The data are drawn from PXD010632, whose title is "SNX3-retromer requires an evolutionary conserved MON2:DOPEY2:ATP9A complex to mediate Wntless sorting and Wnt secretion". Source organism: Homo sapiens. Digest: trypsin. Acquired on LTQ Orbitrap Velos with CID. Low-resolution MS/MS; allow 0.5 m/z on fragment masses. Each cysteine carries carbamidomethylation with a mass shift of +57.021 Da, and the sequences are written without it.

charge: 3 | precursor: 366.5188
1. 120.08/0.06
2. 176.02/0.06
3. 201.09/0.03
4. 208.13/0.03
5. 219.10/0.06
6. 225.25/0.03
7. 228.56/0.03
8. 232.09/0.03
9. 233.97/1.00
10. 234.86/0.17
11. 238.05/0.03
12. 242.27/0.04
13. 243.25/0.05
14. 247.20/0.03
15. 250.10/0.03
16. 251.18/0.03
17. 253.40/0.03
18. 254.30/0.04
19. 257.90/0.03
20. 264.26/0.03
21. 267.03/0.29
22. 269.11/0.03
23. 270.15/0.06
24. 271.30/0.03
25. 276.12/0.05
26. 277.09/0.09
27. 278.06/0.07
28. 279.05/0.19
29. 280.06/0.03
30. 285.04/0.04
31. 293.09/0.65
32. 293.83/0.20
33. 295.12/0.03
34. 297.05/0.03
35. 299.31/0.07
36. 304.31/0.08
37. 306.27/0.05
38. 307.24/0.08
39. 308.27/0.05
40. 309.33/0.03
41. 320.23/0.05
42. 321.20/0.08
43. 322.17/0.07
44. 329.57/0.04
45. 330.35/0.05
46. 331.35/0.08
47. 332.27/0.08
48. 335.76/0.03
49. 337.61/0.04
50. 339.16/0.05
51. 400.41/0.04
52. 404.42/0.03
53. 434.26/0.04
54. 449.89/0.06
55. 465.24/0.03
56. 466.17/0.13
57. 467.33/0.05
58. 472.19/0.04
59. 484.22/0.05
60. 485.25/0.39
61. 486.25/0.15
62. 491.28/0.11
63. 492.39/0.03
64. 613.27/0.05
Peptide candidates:
1. SR(+10)DPFWNR(+10)	80%
Measured neutral mass: 1096.535 Da
What each peak is: y3 at 485.25; b4 at 466.17; b4^2+ at 233.97; b5 at 613.27; imm. F at 120.08; b4 iso1 at 467.33; y3 iso1 at 486.25